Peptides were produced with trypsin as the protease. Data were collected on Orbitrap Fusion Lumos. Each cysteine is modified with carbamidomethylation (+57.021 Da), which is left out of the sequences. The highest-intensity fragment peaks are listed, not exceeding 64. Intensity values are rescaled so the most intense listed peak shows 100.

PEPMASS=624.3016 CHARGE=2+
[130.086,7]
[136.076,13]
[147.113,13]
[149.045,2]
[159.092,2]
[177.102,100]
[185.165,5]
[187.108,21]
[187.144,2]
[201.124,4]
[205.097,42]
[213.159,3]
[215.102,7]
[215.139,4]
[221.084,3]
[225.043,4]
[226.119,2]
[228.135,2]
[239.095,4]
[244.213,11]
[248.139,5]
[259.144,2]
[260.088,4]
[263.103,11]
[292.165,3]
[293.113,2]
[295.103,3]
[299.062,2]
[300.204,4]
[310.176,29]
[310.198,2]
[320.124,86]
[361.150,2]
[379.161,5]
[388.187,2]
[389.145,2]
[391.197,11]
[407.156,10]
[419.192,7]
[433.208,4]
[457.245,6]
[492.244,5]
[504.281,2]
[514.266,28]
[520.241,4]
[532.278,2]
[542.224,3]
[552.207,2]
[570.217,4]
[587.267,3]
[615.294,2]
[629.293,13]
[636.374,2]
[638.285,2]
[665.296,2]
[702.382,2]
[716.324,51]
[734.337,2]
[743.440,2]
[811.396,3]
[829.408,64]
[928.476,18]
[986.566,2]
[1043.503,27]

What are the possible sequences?
GFDVLSDGFYK
Conf.: almost certain, 99%

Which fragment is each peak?
130.086 [y_1-NH3]; 136.076 [imm. Y]; 147.113 [y_1]; 177.102 [a_2]; 185.165 [internal VL-CO]; 187.108 [internal DV-CO]; 201.124 [internal LS]; 205.097 [b_2]; 213.159 [internal VL]; 215.102 [internal DV]; 260.088 [internal SDG]; 263.103 [internal FD]; 292.165 [y_2-H2O]; 310.176 [y_2]; 320.124 [b_3]; 391.197 [a_4]; 407.156 [internal SDGF]; 419.192 [b_4]; 457.245 [y_3]; 504.281 [a_5]; 514.266 [y_4]; 532.278 [b_5]; 615.294 [parent-H2O++]; 629.293 [y_5]; 716.324 [y_6]; 734.337 [b_7]; 811.396 [y_7-H2O]; 829.408 [y_7]; 928.476 [y_8]; 1043.503 [y_9]

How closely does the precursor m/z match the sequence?
Against the calculated m/z of 624.3008, the error is +1.3 ppm.

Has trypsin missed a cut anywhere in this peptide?
The peptide contains none.

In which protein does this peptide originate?
Glycerophosphoryl diester phosphodiesterase, putative (EHI_068320, C4LU25), residues 251 to 261.

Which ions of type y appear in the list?
y1, y2, y3, y4, y5, y6, y7, y8 and y9.